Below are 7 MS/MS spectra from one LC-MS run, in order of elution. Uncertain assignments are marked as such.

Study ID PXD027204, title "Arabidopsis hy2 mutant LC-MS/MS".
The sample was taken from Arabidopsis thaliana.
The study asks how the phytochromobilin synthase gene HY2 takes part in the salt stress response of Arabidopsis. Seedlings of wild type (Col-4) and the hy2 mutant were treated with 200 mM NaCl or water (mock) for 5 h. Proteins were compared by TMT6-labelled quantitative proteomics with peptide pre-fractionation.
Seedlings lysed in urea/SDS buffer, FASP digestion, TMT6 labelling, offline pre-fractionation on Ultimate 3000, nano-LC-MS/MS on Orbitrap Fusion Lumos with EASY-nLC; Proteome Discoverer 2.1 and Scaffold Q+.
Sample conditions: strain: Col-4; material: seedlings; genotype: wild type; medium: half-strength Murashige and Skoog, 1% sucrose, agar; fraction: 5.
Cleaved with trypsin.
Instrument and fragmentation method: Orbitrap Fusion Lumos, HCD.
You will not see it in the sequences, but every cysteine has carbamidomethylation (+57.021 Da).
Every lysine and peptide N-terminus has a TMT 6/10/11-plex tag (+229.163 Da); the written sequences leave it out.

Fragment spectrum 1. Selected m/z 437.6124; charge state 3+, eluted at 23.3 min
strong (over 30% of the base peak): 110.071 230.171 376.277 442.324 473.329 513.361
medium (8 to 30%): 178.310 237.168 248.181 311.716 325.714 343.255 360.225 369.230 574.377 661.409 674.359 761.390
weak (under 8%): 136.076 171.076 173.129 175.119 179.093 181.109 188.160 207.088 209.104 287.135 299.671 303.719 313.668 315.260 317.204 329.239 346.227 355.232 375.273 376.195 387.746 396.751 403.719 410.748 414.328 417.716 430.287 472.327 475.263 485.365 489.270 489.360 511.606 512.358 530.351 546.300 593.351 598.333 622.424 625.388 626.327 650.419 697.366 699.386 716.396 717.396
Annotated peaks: 376.277 (y1+), 473.329 (y2+), 237.168 (y2++), 574.377 (y3+), 661.409 (y4+), 343.255 (b1+), 442.324 (b2+), 513.361 (b3+), 650.419 (b4+), 325.714 (b4++), 369.230 (b5++), 360.225 (b5-H2O++), 410.748 (b6-H2O++), 315.260 (a1+), 414.328 (a2+), 485.365 (a3+), 622.424 (a4+), 181.109 (int. AH-CO), 209.104 (int. AH), 110.071 (imm. H), 230.171 (intact tag)
Candidate peptides: {"LVAHSTPK": 0.50, "IVAHSTPK": 0.50}
The sequence fits with Ile and with Leu.

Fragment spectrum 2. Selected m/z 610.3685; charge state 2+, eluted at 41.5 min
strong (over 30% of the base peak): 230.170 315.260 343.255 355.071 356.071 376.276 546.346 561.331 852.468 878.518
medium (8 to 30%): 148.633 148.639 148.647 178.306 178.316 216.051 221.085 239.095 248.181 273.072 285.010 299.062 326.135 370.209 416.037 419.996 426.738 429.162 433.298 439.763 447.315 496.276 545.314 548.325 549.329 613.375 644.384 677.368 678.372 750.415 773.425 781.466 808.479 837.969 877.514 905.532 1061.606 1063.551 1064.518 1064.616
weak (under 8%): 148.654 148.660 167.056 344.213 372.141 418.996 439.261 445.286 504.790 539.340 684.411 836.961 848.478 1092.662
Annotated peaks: 376.276 (y1+), 447.315 (y2+), 343.255 (b1+), 644.384 (b4+), 773.425 (b5+), 315.260 (a1+), 230.170 (intact tag)
Candidate peptides: {"LTAEEAK": 0.50, "DSLVEAK": 0.10}
Different peptides fit this precursor.

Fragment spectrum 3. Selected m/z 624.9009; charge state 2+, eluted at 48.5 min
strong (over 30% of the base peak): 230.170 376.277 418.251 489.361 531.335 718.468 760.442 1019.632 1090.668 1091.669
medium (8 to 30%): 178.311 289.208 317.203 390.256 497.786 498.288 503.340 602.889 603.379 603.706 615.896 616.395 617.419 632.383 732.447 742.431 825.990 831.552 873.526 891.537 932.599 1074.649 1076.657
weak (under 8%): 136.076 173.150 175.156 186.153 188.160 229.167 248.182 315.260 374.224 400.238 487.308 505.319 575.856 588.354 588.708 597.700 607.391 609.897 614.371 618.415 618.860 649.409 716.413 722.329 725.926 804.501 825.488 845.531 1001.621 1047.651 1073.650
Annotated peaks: 376.277 (y1+), 489.361 (y2+), 617.419 (y3+), 718.468 (y4+), 831.552 (y5+), 932.599 (y6+), 317.203 (b1+), 418.251 (b2+), 531.335 (b3+), 632.383 (b4+), 760.442 (b5+), 873.526 (b6+), 400.238 (b2-H2O+), 614.371 (b4-H2O+), 742.431 (b5-H2O+), 289.208 (a1+), 390.256 (a2+), 503.340 (a3+), 732.447 (a5+), 845.531 (a6+), 615.896 (parent-H2O++), 230.170 (intact tag), 616.395 (parent-H2O++ 13C)
Candidate peptides: {"STLTQIK": 0.65}

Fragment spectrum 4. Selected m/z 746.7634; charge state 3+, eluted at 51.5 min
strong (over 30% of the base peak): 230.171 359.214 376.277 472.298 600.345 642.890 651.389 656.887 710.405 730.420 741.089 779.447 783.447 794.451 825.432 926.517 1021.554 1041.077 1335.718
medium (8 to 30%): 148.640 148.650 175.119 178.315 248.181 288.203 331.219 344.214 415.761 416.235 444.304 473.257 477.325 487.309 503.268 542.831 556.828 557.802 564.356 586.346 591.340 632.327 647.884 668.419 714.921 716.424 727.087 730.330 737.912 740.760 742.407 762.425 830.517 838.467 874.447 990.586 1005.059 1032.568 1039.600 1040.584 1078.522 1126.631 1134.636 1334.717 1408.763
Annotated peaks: 376.277 (y1+), 477.325 (y2+), 564.356 (y3+), 651.389 (y4+), 779.447 (y5+), 926.517 (y6+), 1039.600 (y7+), 1126.631 (y8+), 1408.763 (y11+), 344.214 (b1+), 473.257 (b2+), 830.517 (b3+), 415.761 (b3++), 556.828 (b6++), 600.345 (b7++), 656.887 (b8++), 730.420 (b9++), 794.451 (b10++), 762.425 (y5-NH3+), 591.340 (b7-H2O++), 647.884 (b8-H2O++), 740.760 (parent-H2O+++), 741.089 (parent-NH3+++), 487.309 (int. EK), 230.171 (intact tag)
Candidate peptides: {"NEKPGQSIFQSSTK": 0.99}

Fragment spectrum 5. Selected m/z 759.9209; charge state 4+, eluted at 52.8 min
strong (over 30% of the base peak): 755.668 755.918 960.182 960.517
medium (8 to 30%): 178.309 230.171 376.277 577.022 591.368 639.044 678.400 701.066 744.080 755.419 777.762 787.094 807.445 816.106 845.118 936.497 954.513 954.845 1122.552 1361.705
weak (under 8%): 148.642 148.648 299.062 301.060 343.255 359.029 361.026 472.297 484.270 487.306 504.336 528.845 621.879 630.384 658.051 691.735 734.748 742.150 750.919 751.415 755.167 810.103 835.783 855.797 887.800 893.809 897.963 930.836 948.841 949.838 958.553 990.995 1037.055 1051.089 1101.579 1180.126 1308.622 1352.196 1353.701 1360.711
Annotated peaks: 376.277 (y1+), 504.336 (y2+), 591.368 (y3+), 678.400 (y4+), 807.445 (y5+), 1122.552 (y8+), 1308.622 (y10+), 897.963 (y12++), 990.995 (y14++), 855.797 (y17+++), 343.255 (b1+), 472.297 (b2+), 528.845 (b5++), 621.879 (b7++), 577.022 (b9+++), 639.044 (b11+++), 658.051 (b12+++), 1051.089 (b13++), 701.066 (b13+++), 744.080 (b14+++), 787.094 (b15+++), 816.106 (b16+++), 845.118 (b17+++), 887.800 (b18+++), 487.306 (y2-NH3+), 755.419 (parent-H2O++++), 755.668 (parent-NH3++++), 230.171 (intact tag), 755.918 (parent-NH3++++ 13C)
Candidate peptides: {"IENLKGEKEGEGEEESSQK": 0.99}

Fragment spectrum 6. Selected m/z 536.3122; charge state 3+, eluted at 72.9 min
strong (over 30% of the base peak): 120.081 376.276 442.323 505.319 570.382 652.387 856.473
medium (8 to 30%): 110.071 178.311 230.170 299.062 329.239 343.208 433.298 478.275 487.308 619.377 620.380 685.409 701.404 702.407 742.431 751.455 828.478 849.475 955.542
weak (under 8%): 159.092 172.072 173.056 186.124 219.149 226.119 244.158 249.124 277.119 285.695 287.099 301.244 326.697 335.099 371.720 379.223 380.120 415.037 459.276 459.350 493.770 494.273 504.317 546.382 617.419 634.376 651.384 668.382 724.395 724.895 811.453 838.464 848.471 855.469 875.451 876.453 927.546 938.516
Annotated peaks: 376.276 (y1+), 505.319 (y2+), 652.387 (y3+), 326.697 (y3++), 751.455 (y4+), 329.239 (b1+), 442.323 (b2+), 570.382 (b3+), 685.409 (b4+), 742.431 (b5+), 856.473 (b6+), 955.542 (b7+), 487.308 (y2-H2O+), 244.158 (y2-H2O++), 634.376 (y3-H2O+), 848.471 (y5-NH3+), 668.382 (b4-NH3+), 838.464 (b6-H2O+), 938.516 (b7-NH3+), 301.244 (a1+), 828.478 (a6+), 927.546 (a7+), 172.072 (int. GN), 173.056 (int. DG), 249.124 (int. FE-CO), 277.119 (int. FE), 287.099 (int. DGN), 120.081 (imm. F), 230.170 (intact tag)
Candidate peptides: {"VLQDGNVFEK": 0.99}

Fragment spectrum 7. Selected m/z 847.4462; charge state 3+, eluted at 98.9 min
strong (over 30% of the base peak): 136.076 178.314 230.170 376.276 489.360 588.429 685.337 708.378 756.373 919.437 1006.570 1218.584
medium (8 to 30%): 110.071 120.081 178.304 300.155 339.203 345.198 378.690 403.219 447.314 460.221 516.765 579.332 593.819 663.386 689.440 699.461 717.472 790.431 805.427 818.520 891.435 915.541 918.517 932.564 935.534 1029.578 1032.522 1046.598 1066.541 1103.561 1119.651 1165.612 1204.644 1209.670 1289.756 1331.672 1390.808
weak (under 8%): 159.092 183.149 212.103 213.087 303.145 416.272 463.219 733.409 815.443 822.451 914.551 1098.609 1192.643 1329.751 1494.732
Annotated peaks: 376.276 (y1+), 489.360 (y2+), 588.429 (y3+), 717.472 (y4+), 818.520 (y5+), 932.564 (y6+), 1046.598 (y7+), 1209.670 (y8+), 345.198 (b1+), 685.337 (b5+), 756.373 (b6+), 919.437 (b7+), 1032.522 (b8+), 1103.561 (b9+), 1218.584 (b10+), 1331.672 (b11+), 1494.732 (b12+), 699.461 (y4-H2O+), 914.551 (y6-H2O+), 915.541 (y6-NH3+), 1029.578 (y7-NH3+), 1192.643 (y8-NH3+), 212.103 (int. GPG), 300.155 (int. LAD), 463.219 (int. YLAD), 136.076 (imm. Y), 230.170 (intact tag)
Candidate peptides: {"DGPGEAYLADIYNNTEVLK": 0.99}